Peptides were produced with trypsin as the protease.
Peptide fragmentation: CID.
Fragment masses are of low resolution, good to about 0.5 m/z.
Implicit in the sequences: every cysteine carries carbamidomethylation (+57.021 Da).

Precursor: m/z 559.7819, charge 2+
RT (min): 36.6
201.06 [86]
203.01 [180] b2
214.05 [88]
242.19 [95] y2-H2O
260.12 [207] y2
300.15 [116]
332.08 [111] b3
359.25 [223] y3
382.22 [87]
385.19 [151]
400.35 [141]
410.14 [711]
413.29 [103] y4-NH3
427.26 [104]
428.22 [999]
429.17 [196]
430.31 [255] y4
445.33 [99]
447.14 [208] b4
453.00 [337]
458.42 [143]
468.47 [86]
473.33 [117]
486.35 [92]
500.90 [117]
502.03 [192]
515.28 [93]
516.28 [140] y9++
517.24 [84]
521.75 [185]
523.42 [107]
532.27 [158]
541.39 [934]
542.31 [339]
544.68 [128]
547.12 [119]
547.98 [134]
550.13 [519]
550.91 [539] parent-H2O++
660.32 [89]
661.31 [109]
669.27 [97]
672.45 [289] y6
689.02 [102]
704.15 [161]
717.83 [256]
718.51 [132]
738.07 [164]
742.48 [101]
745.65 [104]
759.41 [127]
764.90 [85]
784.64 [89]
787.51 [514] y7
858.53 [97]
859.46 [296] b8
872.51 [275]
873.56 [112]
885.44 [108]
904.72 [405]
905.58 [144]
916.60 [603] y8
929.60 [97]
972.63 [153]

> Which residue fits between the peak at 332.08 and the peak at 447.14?
The step is 115.06; aspartate (D) has residue mass 115.03 and matches it.

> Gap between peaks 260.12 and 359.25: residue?
The observed gap, 99.13, agrees with the residue mass of valine (V), 99.07.

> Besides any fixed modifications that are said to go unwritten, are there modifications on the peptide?
No modification to report.

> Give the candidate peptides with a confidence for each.
- SDEDIEAVLK (confidence 0.99)